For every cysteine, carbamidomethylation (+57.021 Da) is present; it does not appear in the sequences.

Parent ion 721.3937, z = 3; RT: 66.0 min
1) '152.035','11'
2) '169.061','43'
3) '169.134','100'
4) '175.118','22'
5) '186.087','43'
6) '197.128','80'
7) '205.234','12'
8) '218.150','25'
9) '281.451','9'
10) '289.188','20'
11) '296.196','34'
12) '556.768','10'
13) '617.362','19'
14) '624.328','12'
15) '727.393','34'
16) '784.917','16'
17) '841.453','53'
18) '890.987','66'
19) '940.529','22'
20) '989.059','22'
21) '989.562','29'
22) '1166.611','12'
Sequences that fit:
1. GQPVVIDNRPGAGGNIGASLAAK | 90%
Molecular formula: C92H156N30O30; Calculated monoisotopic mass: 2161.1604 Da; Mass error: -0.5 ppm; Share of listed intensity explained: 82%; Cleavages seen: 9 of 22; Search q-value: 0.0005; Protein match: Extra-cytoplasmic Solute Receptor (bug, Q1LH33); Location: 70-92; Taxon: Cupriavidus metallidurans; Precursor neutral mass: 2161.159 Da; Order not shown by the fragments: G1-Q2, N8-I16, G17-L20, A22-K23
Interpreted peaks: PV-CO internal = 169.134 | PV internal = 197.128 | y19^2 = 890.987 | y18^2 = 841.453 | b2 = 186.087 | b2-NH3 = 169.061 | y16^2 = 727.393 | PVV internal = 296.196 | y2 = 218.150 | y20^2 = 940.529 | y3 = 289.188 | y7 = 617.362 | y17^2 = 784.917 | y14-NH3 = 1166.611

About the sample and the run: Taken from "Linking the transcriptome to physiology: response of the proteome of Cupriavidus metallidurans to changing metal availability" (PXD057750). The specimen is from Cupriavidus metallidurans CH34. Conditions of this sample: medium: Tris-buffered mineral salt medium with sodium gluconate. The enzyme used for digestion was trypsin. Peptides were fragmented with HCD and the spectra were recorded on Orbitrap Exploris 480.